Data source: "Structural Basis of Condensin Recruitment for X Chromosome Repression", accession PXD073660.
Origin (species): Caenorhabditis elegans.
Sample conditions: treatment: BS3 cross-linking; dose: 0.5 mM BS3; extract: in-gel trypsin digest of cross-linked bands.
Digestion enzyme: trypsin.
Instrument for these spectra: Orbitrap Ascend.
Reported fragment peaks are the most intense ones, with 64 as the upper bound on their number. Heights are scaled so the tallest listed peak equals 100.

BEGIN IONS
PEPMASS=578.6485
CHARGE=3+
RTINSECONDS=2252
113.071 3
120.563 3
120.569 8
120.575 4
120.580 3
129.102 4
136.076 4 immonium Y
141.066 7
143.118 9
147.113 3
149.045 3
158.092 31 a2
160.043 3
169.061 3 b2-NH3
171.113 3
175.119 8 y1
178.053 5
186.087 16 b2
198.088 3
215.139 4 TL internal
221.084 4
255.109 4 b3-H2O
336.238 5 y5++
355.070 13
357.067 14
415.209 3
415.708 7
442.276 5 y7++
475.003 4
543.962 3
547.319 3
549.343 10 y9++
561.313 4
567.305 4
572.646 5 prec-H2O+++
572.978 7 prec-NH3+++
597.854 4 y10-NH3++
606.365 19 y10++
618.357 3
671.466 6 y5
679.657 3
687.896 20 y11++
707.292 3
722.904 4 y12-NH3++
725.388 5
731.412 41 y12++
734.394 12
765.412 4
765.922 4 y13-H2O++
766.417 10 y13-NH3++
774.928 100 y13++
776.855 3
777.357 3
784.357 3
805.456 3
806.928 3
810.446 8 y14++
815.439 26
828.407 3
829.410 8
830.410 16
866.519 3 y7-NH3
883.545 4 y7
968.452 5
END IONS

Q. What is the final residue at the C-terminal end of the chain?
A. Arginine, symbol R.

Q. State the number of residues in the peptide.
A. Its length is 15 residues.

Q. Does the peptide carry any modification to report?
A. None to report.

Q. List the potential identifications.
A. NASSYNTLPDVKLRR
Reliability: 99%

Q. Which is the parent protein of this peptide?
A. Mitotic chromosome and X-chromosome-associated protein mix-1 (mix-1, Q09591), residues 591 to 605.

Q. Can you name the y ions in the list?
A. y1, y5, y7, y9, y10, y11, y12, y13 and y14.

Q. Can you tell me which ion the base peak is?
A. m/z 774.928 represents y13++, namely the last 13 residues (SSYNTLPDVKLRR), charge 2+.

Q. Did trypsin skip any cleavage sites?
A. 2 in total, after K12 and R14.